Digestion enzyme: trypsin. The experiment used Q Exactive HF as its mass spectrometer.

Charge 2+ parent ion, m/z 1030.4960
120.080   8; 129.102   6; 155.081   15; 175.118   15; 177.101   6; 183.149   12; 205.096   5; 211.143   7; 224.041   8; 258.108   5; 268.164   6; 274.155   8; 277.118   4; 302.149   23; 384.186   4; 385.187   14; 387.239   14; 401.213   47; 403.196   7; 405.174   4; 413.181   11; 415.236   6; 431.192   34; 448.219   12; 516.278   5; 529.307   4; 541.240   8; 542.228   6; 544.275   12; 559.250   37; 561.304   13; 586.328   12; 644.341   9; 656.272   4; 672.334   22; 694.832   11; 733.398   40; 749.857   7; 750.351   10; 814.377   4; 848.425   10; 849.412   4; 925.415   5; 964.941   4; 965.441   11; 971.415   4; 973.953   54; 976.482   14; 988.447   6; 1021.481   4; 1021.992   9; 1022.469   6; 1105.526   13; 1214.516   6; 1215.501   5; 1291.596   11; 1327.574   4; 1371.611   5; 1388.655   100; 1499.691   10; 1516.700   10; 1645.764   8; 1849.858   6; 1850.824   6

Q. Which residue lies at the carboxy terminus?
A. Residue: arginine (R).

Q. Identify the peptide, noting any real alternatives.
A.
1. IPGFEQPWEQDFGKPER (prob. 99%)

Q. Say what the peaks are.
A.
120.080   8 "imm(F)"; 129.102   6 "?"; 155.081   15 "int. PG"; 175.118   15 "y1"; 177.101   6 "int. GF-CO"; 183.149   12 "a2"; 205.096   5 "int. GF"; 211.143   7 "b2"; 224.041   8 "?"; 258.108   5 "int. EQ"; 268.164   6 "b3"; 274.155   8 "?"; 277.118   4 "int. FE"; 302.149   23 "int. PGF"; 384.186   4 "y3-NH3"; 385.187   14 "?"; 387.239   14 "a4"; 401.213   47 "y3"; 403.196   7 "?"; 405.174   4 "int. FEQ"; 413.181   11 "int. PWE"; 415.236   6 "b4"; 431.192   34 "int. PGFE"; 448.219   12 "int. DFGK"; 516.278   5 "a5"; 529.307   4 "y4"; 541.240   8 "int. EQPW"; 542.228   6 "?"; 544.275   12 "b5"; 559.250   37 "int. PGFEQ"; 561.304   13 "?"; 586.328   12 "y5"; 644.341   9 "a6"; 656.272   4 "?"; 672.334   22 "b6"; 694.832   11 "y11^2"; 733.398   40 "y6"; 749.857   7 "y12-H2O^2"; 750.351   10 "y12-NH3^2"; 814.377   4 "y13-H2O^2"; 848.425   10 "y7"; 849.412   4 "?"; 925.415   5 "?"; 964.941   4 "y16-H2O^2"; 965.441   11 "y16-NH3^2"; 971.415   4 "?"; 973.953   54 "y16^2"; 976.482   14 "y8"; 988.447   6 "?"; 1021.481   4 "precursor-H2O^2"; 1021.992   9 "precursor-NH3^2"; 1022.469   6 "?"; 1105.526   13 "y9"; 1214.516   6 "?"; 1215.501   5 "?"; 1291.596   11 "y10"; 1327.574   4 "?"; 1371.611   5 "?"; 1388.655   100 "y11"; 1499.691   10 "y12-NH3"; 1516.700   10 "y12"; 1645.764   8 "y13"; 1849.858   6 "y15"; 1850.824   6 "?"

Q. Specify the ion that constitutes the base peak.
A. What appears at m/z 1388.655 is y11, namely the last 11 residues (PWEQDFGKPER), charge 1+.